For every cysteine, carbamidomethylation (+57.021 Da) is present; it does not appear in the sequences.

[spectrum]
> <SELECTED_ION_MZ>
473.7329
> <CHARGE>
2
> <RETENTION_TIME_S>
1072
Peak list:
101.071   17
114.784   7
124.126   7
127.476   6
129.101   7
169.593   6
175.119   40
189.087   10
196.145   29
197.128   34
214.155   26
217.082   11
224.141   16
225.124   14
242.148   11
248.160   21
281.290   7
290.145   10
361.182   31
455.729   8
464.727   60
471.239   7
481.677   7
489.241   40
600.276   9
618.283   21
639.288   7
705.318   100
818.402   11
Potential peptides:
1. QLSEQADR - near certain, 99%
Chemical formula: C37H63N13O16
Calculated mass: 945.4516 Da
Intensity explained: 75%
Observed mass: 945.451 Da
Identified fragments:
101.07: a1
175.12: y1
189.09: internal-SE-28
214.16: a2
217.08: internal-SE
224.14: b2-18
225.12: b2-17
242.15: b2
290.15: y2
361.18: y3
464.73: p-18(2+)
471.24: y4-18
489.24: y4
600.28: y5-18
618.28: y5
705.32: y6
818.40: y7

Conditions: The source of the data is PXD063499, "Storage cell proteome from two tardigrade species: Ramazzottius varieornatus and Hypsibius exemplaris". Organisms in this study: Ramazzottius varieornatus and Hypsibius exemplaris. Sample conditions: material: storage cells; treatment: starved 48 h. Protein cleavage by trypsin. For these measurements the instrument was Orbitrap Exploris 480 and fragmentation was done by HCD.